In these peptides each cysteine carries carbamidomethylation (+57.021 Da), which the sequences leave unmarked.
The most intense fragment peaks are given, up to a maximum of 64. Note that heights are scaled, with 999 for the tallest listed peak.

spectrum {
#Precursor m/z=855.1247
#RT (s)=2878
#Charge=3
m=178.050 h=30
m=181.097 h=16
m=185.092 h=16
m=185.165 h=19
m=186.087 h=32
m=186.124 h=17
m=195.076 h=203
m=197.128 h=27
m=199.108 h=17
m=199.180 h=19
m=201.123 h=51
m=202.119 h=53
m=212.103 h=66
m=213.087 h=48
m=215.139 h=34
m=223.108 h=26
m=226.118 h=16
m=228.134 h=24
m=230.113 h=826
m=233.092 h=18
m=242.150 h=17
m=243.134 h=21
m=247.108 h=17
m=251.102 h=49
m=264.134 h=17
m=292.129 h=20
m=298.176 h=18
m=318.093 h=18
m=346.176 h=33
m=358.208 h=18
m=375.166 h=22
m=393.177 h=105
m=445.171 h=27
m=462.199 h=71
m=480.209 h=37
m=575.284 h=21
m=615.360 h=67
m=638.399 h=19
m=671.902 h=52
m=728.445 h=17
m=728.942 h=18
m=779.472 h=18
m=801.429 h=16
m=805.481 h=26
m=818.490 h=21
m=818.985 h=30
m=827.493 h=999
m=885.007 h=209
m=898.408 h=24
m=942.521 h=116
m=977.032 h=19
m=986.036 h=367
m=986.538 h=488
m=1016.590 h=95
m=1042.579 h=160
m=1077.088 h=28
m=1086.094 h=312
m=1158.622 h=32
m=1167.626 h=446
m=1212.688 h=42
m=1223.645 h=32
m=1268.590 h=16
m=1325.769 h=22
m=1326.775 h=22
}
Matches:
- TQYSLSDDPTLLGRPQGFVITVR 99%
Monoisotopic mass: 2562.3442 Da | Error: +3.1 ppm | Intensity explained: 90% | Backbone bonds with an ion: 11 of 22 | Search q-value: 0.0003 | Protein: Formate--tetrahydrofolate ligase (fhs, A3DI22) | Location: 489-511 | Taxon: Acetivibrio thermocellus | Observed mass: 2562.352 Da
Labelled peaks:
1016.590  y(9)
615.360  y(11)^2+
671.902  y(12)^2+
728.445  y(13)^2+
827.493  y(15)^2+
885.007  y(16)^2+
942.521  y(17)^2+
986.036  y(18)^2+
1042.579  y(19)^2+
1086.094  y(20)^2+
1167.626  y(21)^2+
230.113  b(2)
393.177  b(3)
480.209  b(4)
358.208  y(3)-17
1212.688  y(11)-17
1325.769  y(12)-17
818.490  y(15)-18^2+
818.985  y(15)-17^2+
977.032  y(18)-18^2+
1077.088  y(20)-18^2+
1158.622  y(21)-18^2+
212.103  b(2)-18
213.087  b(2)-17
375.166  b(3)-18
462.199  b(4)-18
575.284  b(5)-18
202.119  a(2)
181.097  internal PT-18
186.087  internal QG
197.128  internal TL-18
199.108  internal PT
201.123  internal SL
215.139  internal TL
223.108  internal YS-28
226.118  internal PQ
233.092  internal YS-18
251.102  internal YS
264.134  internal QY-28
292.129  internal QY
318.093  internal SDD
638.399  internal PTLLGR
728.942  y(13)^2+ M+1
986.538  y(18)^2+ M+1
1326.775  y(12)-17 M+1

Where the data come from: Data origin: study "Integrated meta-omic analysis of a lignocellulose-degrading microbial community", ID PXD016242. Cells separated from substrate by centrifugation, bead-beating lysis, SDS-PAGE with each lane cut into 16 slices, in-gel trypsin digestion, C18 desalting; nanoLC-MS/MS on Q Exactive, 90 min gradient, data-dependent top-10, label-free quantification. The digesting enzyme was trypsin. MS/MS on Q Exactive, fragmentation by HCD.